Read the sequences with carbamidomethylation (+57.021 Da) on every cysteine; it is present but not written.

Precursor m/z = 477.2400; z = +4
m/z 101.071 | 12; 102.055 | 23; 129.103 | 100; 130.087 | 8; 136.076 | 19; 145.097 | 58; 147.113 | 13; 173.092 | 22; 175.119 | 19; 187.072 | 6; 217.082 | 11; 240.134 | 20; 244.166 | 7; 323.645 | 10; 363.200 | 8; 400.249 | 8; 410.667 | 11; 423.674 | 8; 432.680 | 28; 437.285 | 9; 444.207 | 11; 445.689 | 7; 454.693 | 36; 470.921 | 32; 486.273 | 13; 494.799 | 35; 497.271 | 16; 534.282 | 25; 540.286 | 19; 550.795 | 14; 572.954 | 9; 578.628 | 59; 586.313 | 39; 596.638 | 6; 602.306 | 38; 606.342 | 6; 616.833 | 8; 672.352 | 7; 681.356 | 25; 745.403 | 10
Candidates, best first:
1. TADEKEEDDRILKTSR, probability 0.90
Chemical formula: C77H132N24O32 | Intensity explained: 46% | From protein: Zinc finger protein 106 (ZNF106, Q9H2Y7) | Taxon: Homo sapiens | Measured neutral mass: 1904.931 Da | Residues the ladder does not order: E7-D8, R10-K13, T14-S15
Ion assignments: imm. E 102.055, a2 145.097, b2 173.092, y1 175.119, internal AD 187.072, y3 363.200, y7^2 437.285, internal ADEK 444.207, y8^2 494.799, y12^3 497.271, y13^3 540.286, y14^3 578.628, y15^3 602.306, y10^2 616.833, y11-H2O^2 672.352, y11^2 681.356, y12^2 745.403

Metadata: Sample origin: Homo sapiens. The sample: strain: K562; material: nuclear fraction; extract: total protein; method: nanoLC-MS/MS Q Exactive Plus, data-dependent. Proteins were cut into peptides with trypsin. Ions fragmented via HCD.